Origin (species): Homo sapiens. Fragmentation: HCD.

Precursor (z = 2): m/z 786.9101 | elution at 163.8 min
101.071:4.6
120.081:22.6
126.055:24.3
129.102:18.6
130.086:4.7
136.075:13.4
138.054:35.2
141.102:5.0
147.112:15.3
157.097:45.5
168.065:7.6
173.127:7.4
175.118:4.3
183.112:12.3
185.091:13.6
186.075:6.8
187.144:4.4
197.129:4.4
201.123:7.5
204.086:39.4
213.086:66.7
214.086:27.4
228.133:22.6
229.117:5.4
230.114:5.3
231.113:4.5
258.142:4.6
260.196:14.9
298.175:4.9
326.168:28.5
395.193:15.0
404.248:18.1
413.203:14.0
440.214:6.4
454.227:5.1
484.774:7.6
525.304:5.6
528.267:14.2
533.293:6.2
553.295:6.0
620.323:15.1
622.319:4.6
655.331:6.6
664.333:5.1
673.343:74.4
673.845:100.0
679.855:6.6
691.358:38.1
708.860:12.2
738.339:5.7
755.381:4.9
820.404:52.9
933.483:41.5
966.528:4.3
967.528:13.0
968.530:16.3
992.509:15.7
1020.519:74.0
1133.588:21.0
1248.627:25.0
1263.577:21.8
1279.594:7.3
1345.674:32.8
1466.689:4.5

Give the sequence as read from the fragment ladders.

The precursor appears at m/z 786.9101 with charge 2+; its neutral mass is 1571.806 Da.

Series: y; read from: C-terminus; start: water plus a proton (19.018):
y1 147.112: +128.094 = K
y2 260.196: +113.084 = L/I
y4 404.248: +144.052 = possibly G + S (order not shown)
y5 533.293: +129.045 = E
y6 620.323: +87.030 = S
y7 691.358: +71.035 = A
y8 820.404: +129.046 = E
y9 933.483: +113.079 = L/I
y10 1020.519: +87.036 = S
y12 1248.627: +228.108 = possibly D + L/I, or E + V, or M + P (order not shown)
y13 1345.674: +97.047 = P
From the end of the y ladder to the whole peptide (MH+): 227.14 = possibly A + R, or L/I + N, or Q + V (order not shown)

b ladder (N-terminus first), start = proton (1.007):
b ion 157.097: +156.090 = possibly R, or G + V (order not shown)
b ion 228.133: +71.036 = A
b ion 440.214: +212.081 = possibly D + P (order not shown)
b ion 553.295: +113.081 = L/I

Between the cleavages of b 440.214 and y 1248.627, by the precursor mass: 115.02 = D

What the steps support is {156.090}APDLSLEASE{144.052}LK; they leave the rest open. I and L are not distinguished.

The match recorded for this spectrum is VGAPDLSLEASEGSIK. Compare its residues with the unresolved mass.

156.090 Da is VG, whose residues add up to 156.090.
144.052 Da is GS, whose residues add up to 144.053.
Its calculated mass is 1571.804 Da, and the precursor gives 1571.806.

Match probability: 99%
Annotation: 147.112: y1 | 260.196: y2 | 404.248: y4 | 533.293: y5 | 620.323: y6 | 691.358: y7 | 820.404: y8 | 933.483: y9 | 1020.519: y10 | 1248.627: y12 | 1345.674: y13 | 673.343: y13^2+ | 708.860: y14^2+ | 157.097: b2 | 228.133: b3 | 440.214: b5 | 553.295: b6 | 130.086: y1-NH3 | 664.333: y13-H2O^2+ | 622.319: b7-H2O | 129.102: a2 | 525.304: a6 | 173.127: LS-CO internal | 183.112: LS-H2O internal | 185.091: PD-CO internal | 201.123: LS internal | 213.086: PD internal | 229.117: DL internal | 258.142: GSI internal | 326.168: PDL internal | 413.203: PDLS internal | 655.331: PDLSLE internal | 673.845: y13^2+ M+1